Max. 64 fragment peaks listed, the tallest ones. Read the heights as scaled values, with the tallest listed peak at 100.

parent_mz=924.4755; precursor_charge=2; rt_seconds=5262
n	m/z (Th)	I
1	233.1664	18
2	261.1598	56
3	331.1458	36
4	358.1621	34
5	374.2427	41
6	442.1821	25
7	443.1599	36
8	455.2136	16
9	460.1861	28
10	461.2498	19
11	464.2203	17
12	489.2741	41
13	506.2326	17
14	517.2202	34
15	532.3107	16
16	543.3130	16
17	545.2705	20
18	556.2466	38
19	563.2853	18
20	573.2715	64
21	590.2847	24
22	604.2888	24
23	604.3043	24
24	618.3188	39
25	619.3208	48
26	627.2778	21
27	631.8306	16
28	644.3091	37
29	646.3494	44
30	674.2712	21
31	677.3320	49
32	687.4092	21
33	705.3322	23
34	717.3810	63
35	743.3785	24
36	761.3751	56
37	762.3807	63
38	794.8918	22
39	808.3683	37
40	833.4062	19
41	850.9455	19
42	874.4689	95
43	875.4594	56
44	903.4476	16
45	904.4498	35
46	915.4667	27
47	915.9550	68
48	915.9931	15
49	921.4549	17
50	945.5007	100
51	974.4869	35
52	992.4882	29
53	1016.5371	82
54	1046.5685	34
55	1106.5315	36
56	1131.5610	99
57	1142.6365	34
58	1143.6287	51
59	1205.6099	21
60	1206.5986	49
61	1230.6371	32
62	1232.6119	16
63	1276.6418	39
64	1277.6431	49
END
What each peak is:
mz,ion
532.3107,y5
646.3494,y6 +N
761.3751,y7 +D
874.4689,y8 +L
945.5007,y9 +A
1016.5371,y10 +A
1131.5610,y11 +D
1230.6371,y12 +V
850.9455,y16++
261.1598,b2 +FL
374.2427,b3 +L
489.2741,b4 +D
618.3188,b5 +E
717.3810,b6 +V
903.4476,b8 +DA
974.4869,b9 +A
743.3785,y7-H2O
233.1664,a2
915.4667,prec-H2O++
915.9550,prec-NH3++
358.1621,internal-LDE
Possible sequences:
1) FLLDEVDAALDNTNIGK 0.99
Elemental formula: C81H130N20O29
Calculated monoisotopic mass: 1846.9313 Da
Error: +2.8 ppm
Termini: one end was not made by the enzyme

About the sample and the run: The material is from Adineta vaga. Sample details: material: whole animal soluble protein extract. Digested with trypsin. Note that the instrument was timsTOF Pro.